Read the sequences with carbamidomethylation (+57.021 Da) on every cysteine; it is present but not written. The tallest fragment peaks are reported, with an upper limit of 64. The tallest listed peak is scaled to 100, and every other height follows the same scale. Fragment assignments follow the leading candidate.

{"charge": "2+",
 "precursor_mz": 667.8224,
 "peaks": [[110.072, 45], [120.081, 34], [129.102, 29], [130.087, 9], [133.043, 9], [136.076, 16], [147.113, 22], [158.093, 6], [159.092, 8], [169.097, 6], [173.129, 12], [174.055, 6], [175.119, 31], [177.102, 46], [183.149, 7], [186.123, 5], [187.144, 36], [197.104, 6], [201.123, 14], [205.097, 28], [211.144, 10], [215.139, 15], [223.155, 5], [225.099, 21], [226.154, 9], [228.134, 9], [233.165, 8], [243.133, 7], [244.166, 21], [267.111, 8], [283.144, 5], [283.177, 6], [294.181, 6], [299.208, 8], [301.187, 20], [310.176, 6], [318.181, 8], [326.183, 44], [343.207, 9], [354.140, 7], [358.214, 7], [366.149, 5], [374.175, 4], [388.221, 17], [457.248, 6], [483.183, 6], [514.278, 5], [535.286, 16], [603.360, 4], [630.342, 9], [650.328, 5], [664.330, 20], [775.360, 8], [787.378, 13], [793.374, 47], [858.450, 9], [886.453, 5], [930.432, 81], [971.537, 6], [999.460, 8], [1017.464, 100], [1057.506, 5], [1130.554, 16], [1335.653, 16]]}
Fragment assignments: y1 +K 147.113, y2 +P 244.166, y3 +G 301.187, y4 +S 388.221, y5 +F 535.286, y6 +E 664.330, y7 +E 793.374, y8 +H 930.432, y9 +S 1017.464, y10 +I 1130.554, b2 +GF 205.097, b3 +I 318.181, y1-H2O 129.102, y1-NH3 130.087, y2-H2O 226.154, y3-H2O 283.177, y7-H2O 775.360, y9-H2O 999.460, a2 177.102, int(IS-CO) 173.129, int(SH-CO) 197.104, int(IS) 201.123, int(SH) 225.099, int(HE) 267.111, int(SHE) 354.140, int(SHEE) 483.183, H immonium 110.072, F immonium 120.081
Candidates:
- GFISHEEFSGPK (99%)
PTMs: none
Share of listed intensity explained: 65%
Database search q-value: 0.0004
Observed mass: 1333.630 Da
Residues whose order the peaks leave open: G1-F2

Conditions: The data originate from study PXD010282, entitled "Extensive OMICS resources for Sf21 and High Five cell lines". Organisms in this study: Spodoptera frugiperda and Trichoplusia ni. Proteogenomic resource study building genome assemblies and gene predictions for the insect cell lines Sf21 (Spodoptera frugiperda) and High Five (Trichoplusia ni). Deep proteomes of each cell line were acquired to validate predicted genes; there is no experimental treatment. Proteins were subjected to digestion with trypsin. The software merged each recognised isotope cluster into one peak at charge 1.